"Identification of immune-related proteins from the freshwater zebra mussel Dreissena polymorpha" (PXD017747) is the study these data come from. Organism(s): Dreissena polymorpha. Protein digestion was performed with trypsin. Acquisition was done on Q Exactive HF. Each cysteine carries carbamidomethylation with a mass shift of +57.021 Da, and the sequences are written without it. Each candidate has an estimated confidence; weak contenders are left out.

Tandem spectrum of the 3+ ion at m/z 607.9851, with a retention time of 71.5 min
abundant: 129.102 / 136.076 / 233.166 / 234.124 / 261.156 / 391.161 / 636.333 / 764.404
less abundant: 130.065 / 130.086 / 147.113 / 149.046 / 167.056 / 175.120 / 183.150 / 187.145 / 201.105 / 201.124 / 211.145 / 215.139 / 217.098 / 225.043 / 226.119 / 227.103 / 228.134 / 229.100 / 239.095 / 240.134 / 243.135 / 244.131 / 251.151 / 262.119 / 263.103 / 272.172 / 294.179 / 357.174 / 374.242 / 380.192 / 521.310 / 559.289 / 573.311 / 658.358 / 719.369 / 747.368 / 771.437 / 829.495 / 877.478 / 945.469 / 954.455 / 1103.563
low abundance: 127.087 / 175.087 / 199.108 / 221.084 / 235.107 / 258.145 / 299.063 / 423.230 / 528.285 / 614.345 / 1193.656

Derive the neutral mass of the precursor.
Applying (m/z − 1.00728) × 3 yields 1820.933 Da.

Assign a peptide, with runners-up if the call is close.
NFEKLSPELQDFLNK, probability 99%

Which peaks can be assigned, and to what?
129.102 -> y1-H2O, 130.086 -> y1-NH3, 147.113 -> y1, 234.124 -> a2, 244.131 -> y2-NH3, 261.156 -> y2, 262.119 -> b2, 357.174 -> LQD internal, 374.242 -> y3, 391.161 -> b3, 521.310 -> y4, 636.333 -> y5, 719.369 -> b6, 747.368 -> y6-NH3, 764.404 -> y6, 877.478 -> y7, 945.469 -> b8, 1103.563 -> y9